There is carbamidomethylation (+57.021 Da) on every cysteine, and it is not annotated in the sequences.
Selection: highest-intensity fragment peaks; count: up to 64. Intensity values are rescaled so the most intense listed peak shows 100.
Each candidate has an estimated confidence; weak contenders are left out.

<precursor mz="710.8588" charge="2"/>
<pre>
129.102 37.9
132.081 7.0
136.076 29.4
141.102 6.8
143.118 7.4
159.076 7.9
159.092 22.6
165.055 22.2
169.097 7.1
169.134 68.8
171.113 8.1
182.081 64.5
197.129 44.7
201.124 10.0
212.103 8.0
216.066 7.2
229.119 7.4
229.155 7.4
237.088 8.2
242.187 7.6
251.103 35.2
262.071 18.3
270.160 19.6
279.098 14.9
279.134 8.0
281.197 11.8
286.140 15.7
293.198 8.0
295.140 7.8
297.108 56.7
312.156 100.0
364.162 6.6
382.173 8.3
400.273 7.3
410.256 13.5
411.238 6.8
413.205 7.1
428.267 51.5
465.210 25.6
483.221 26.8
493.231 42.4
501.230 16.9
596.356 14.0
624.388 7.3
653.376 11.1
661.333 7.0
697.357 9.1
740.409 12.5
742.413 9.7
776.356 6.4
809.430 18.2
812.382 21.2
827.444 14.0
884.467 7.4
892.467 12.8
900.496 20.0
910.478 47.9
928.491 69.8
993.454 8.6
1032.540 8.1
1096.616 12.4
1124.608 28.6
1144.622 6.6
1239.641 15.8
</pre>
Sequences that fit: {"KLWPAGSSTPVDY": 0.99}
Modifications: none
Formula: C66H97N15O20
Precursor mass error: -0.3 ppm
Intensity explained: 68%
Bonds covered: 9 of 12
Protein match: Protein disulfide-isomerase 1 (pdi-1, Q17967)
Residues: 440-452
Species: Caenorhabditis elegans
Observed mass: 1419.703 Da
What each peak is:
m/z 182.081: y1
m/z 297.108: y2
m/z 493.231: y4
m/z 993.454: y10
m/z 242.187: b2
m/z 428.267: b3
m/z 596.356: b5
m/z 653.376: b6
m/z 740.409: b7
m/z 827.444: b8
m/z 928.491: b9
m/z 1124.608: b11
m/z 1239.641: b12
m/z 279.098: y2-H2O
m/z 410.256: b3-H2O
m/z 411.238: b3-NH3
m/z 809.430: b8-H2O
m/z 910.478: b9-H2O
m/z 400.273: a3
m/z 900.496: a9
m/z 1096.616: a11
m/z 141.102: PA-CO internal
m/z 169.097: PA internal
m/z 169.134: PV-CO internal
m/z 197.129: PV internal
m/z 286.140: STP internal
m/z 312.156: PVD internal
m/z 413.205: TPVD internal
m/z 501.230: PAGSST internal
m/z 136.076: imm(Y)
m/z 159.092: imm(W)

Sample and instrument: The sample originates from Caenorhabditis elegans. Recorded for this sample: strain: syp-4::ha(ie29); gfp::cosa-1(meIs8); genotype: HA-tagged SYP-4, GFP-tagged COSA-1; material: meiotic nuclei from germline; time: young adult (48 hours after L1); medium: peptone-enriched nematode growth medium with E. coli OP50; treatment: bait: anti-HA antibody (SYP-4::HA); extract: anti-HA immunoprecipitation, in-gel digestion. Digest: chymotrypsin.